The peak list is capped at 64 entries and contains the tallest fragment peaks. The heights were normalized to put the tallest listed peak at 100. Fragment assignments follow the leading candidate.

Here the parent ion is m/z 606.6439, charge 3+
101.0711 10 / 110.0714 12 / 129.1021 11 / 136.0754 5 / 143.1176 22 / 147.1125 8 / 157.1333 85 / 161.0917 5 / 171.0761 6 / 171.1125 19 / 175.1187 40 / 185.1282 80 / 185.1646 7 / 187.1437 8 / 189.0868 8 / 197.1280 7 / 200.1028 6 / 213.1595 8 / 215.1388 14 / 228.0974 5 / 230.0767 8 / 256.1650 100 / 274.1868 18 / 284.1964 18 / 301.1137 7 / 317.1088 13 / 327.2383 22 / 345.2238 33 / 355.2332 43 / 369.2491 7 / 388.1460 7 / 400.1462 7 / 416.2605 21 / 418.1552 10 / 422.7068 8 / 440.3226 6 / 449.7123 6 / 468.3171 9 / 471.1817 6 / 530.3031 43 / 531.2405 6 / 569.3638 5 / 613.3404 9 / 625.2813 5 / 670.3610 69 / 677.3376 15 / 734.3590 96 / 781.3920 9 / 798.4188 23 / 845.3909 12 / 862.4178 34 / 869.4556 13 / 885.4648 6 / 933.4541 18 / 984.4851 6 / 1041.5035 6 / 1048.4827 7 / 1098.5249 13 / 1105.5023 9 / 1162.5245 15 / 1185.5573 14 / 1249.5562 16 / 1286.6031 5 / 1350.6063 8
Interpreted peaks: {"b3": 256.1650, "y7": 734.3590, "a2": 157.1333, "b2": 185.1282, "y7-CH4SO": 670.3610, "y5": 530.3031, "b4": 355.2332, "y1": 175.1187, "y8": 862.4178, "y3": 345.2238, "y8-CH4SO": 798.4188, "a4": 327.2383, "internal AV-CO": 143.1176, "y4": 416.2605, "internal AV": 171.1125, "y2": 274.1868, "internal IAV": 284.1964, "y9": 933.4541, "y13": 1249.5562, "y6": 677.3376, "y12": 1162.5245, "internal LT": 215.1388, "y13-CH4SO": 1185.5573, "y12-CH4SO": 1098.5249, "internal SGGD": 317.1088, "y9-CH4SO": 869.4556, "y8-NH3": 845.3909, "Imm-Q": 101.0711, "y11": 1105.5023, "b5": 468.3171, "y6-CH4SO": 613.3404, "y14": 1350.6063, "internal LT-CO": 187.1437, "internal TS": 189.0868, "internal VL": 213.1595, "internal GGD": 230.0767, "internal VL-CO": 185.1646, "y10": 1048.4827, "internal LT-H2O": 197.1280, "internal GGDA": 301.1137, "internal TS-H2O": 171.0761, "internal AQ": 200.1028, "y10-CH4SO": 984.4851, "y11-CH4SO": 1041.5035, "a5": 440.3226, "b10": 885.4648, "y14-CH4SO": 1286.6031, "b6": 569.3638, "y13(2+)": 625.2813, "internal TS-CO": 161.0917}
Best candidate: AIAVLTSGGDAQGM(ox)NAAVR
Chance of being right: 0.99
Molecular formula: C74H128N24O27S | Calculated mass: 1816.9101 Da | Matched intensity: 91% | From protein: ATP-dependent 6-phosphofructokinase, muscle type (PFKM, P08237) | Position in protein: 17-35 | Observed mass: 1816.910 Da | Residues whose order the peaks leave open: A1-I2

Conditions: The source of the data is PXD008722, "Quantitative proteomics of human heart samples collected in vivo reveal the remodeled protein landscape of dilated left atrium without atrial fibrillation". Organism of origin: Homo sapiens. Conditions of this sample: material: right atrium biopsy; clinical group: mitral valve regurgitation; fraction: 3. For digestion, trypsin was used. Instrument = Q Exactive; fragmentation = HCD.